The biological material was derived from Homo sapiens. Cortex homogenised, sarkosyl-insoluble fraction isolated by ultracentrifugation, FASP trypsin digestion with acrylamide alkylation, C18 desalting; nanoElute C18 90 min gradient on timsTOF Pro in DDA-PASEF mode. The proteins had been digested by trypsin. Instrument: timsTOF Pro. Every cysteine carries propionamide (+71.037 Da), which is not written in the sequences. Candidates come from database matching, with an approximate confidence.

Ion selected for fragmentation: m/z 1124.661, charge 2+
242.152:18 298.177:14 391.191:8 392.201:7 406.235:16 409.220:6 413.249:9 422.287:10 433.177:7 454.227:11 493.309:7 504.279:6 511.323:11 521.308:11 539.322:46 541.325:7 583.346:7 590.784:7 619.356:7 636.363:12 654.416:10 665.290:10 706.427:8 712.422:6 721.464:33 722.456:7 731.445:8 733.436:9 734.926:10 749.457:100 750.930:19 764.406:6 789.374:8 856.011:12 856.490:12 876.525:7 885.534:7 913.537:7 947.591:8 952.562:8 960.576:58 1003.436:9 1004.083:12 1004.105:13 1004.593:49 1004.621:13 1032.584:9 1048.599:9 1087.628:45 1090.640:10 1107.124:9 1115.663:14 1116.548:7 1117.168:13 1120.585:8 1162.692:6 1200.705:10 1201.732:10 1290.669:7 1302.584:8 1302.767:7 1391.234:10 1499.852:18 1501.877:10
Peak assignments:
242.152 b2
298.177 int SPL
406.235 y4
511.323 a5
521.308 b5-H2O
539.322 b5
619.356 b6-NH3
636.363 b6
731.445 b7-H2O
749.457 b7
764.406 y8
960.576 y19 2+
1004.083 y20 2+
1048.599 b10
1087.628 y11
1115.663 precursor-H2O 2+
1200.705 y12
1499.852 y15
Possible identities:
1. LQSPLPLPTTLPLLSASIASTK [good]
Mods: none | Share of listed intensity explained: 47% | Bonds covered: 9 of 21 | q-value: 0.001 | Taxon: Homo sapiens | Measured neutral mass: 2247.307 Da